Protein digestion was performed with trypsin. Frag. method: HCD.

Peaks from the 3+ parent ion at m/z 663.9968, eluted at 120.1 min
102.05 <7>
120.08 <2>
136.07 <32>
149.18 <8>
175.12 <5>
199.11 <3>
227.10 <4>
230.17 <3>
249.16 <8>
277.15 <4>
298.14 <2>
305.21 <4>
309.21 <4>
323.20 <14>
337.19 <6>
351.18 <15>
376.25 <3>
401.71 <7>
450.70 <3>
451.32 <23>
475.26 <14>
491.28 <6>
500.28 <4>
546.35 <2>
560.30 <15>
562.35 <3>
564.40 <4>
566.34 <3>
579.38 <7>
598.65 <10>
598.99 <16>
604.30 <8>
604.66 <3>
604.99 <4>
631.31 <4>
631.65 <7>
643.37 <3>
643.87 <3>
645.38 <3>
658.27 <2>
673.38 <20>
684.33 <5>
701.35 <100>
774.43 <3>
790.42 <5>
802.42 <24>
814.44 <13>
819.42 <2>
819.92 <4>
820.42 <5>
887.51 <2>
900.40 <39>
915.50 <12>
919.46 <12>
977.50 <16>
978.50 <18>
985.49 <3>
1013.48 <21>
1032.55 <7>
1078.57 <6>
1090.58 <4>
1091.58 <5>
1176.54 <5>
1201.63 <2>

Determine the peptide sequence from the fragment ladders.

The 3+ precursor ion, m/z 663.9968, has neutral mass 1988.969 Da.

Starting from water plus a proton (19.018), the y series reads from the C-terminus:
y1 175.12: +156.10 = R
y 475.26: +300.14 = a gap that could be H + Y, or N + W
y 604.30: +129.04 = E
y 701.35: +97.05 = P
y 814.44: +113.09 = L/I
y 977.50: +163.06 = Y
y 1090.58: +113.08 = L/I
Remainder from the last y ion to MH+: 899.40 = a gap, left open

b-ion series, N-terminus onward, starting at 1.007 (a proton):
b1 376.25: +375.24 = A with the terminal +304.21
b2 491.28: +115.03 = D
b3 658.27: +166.99 = S(+79.97)
b5 900.40: +242.13 = a gap that could be E + L/I
b6 1013.48: +113.08 = L/I
b7 1176.54: +163.06 = Y

Result: [TMTpro]-ADS[Phospho](242.13 Da)LYLPE(300.14 Da)R, incomplete where a mass is shown. Any L could be I.

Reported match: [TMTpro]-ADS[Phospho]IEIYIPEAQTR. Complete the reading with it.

- IE: calculated 242.127, observed 242.13
- AQT: calculated 300.143, observed 300.14
Its calculated mass is 1988.978 Da, and the precursor gives 1988.969.

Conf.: firm, 99%
Fragment assignments: 701.35: y6+; 900.40: b5+; 136.07: imm(Y); 802.42: b5-H3PO4+; 1013.48: b6+; 673.38: b4-H3PO4+; 978.50: y8+ isotope; 977.50: y8+; 351.18: y6++; 560.30: b3-H3PO4+; 475.26: y4+; 814.44: y7+; 915.50: b6-H3PO4+; 249.16: internal IY-CO; 604.30: y5+; 102.05: imm(E); 1078.57: b7-H3PO4+; 491.28: b2+; 1176.54: b7+; 175.12: y1+; 684.33: y6-NH3+; 1091.58: y9+ isotope; 305.21: whole tag; 1090.58: y9+; 227.10: internal PE; 277.15: internal IY; 376.25: b1+; 985.49: a6+; 199.11: internal PE-CO; 658.27: b3+; 298.14: internal PEA